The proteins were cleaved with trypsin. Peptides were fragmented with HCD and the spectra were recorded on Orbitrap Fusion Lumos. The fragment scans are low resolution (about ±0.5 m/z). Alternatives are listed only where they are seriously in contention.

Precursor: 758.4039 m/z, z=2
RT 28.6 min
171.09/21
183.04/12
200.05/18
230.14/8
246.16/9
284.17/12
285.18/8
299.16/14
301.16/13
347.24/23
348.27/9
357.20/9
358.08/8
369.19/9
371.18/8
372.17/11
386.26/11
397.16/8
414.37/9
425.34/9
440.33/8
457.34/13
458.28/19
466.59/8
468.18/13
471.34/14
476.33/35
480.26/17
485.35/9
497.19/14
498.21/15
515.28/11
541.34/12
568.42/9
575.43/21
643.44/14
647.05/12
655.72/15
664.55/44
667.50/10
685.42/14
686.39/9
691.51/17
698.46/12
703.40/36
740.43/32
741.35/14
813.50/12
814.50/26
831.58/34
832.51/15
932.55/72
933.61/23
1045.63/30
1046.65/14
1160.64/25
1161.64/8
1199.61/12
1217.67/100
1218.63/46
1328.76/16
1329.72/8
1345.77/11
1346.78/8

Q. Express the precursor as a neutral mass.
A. Subtract 1.00728 from the m/z and multiply the result by 2: 1514.793 Da.

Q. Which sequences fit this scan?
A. VAQGDLTQQVETVK (99%)

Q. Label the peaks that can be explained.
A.
171.09 → b2
246.16 → y2
299.16 → b3
347.24 → y3
458.28 → y4-H2O
471.34 → b5
476.33 → y4
575.43 → y5
664.55 → y12-H2O^2+
685.42 → b7
703.40 → y6
813.50 → b8 or y7-H2O
814.50 → y7-NH3
831.58 → y7
832.51 → y7 M+1
932.55 → y8
933.61 → y8 M+1
1045.63 → y9
1046.65 → y9 M+1
1160.64 → y10
1161.64 → y10 M+1
1199.61 → y11-H2O
1217.67 → y11
1218.63 → y11 M+1
1345.77 → y12
1346.78 → y12 M+1

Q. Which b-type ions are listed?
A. b2, b3, b5 and b7.

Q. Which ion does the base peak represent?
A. m/z 1217.67 is identified as y11, representing the last 11 residues (GDLTQQVETVK), charge 1+.